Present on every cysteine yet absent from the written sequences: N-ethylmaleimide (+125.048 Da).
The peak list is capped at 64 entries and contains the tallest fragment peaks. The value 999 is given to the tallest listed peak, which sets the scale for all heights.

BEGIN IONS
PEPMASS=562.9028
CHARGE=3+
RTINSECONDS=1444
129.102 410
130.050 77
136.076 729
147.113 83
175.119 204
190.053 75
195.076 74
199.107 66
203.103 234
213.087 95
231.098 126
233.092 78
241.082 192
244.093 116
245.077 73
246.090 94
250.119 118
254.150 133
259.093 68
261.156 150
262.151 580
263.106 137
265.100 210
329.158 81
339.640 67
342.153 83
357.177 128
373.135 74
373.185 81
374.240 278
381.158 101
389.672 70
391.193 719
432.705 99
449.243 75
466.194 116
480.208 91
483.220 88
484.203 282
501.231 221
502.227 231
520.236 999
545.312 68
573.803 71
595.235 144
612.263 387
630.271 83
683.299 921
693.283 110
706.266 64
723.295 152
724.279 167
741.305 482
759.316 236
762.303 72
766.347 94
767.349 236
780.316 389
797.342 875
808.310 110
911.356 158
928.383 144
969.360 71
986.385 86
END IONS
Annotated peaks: imm Y 136.076, y1 175.119, a2 231.098, b2-H2O 241.082, int DQ 244.093, int MN 246.090, b2 259.093, y2 262.151, y5++ 342.153, int DQE 373.135, y3-H2O 373.185, y3 391.193, b4-H2O 484.203, int EKDQ 501.231, y4-H2O 502.227, y4 520.236, b5-H2O 612.263, b5 630.271, y5 683.299, b6-H2O 741.305, b6 759.316, y6-NH3 780.316, y6 797.342, y7-NH3 911.356, y7 928.383, b8-H2O 986.385
Candidates, best first:
1. EEKDQEMNYEESR - very high, 99%
Modifications: none
Mass error: +1.6 ppm
Explained intensity: 65%
Bond coverage: 9 of 12
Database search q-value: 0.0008
Protein match: Vitellogenin-6 (vit-6, P18948)
Protein positions: 1536-1548
Organism: Caenorhabditis elegans
Order not fixed by the main ion series: K3-Q5

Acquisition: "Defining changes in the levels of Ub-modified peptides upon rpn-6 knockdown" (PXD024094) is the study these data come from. The sample was sourced from Caenorhabditis elegans. Sample details: material: whole worms; genotype: wild type; time: day 5 of adulthood; extract: diGly (K-ε-GG) peptide enrichment; treatment: vector RNAi (control). Proteolysis: trypsin. The mass spectrometer used was Q Exactive HF, with HCD as the fragmentation method.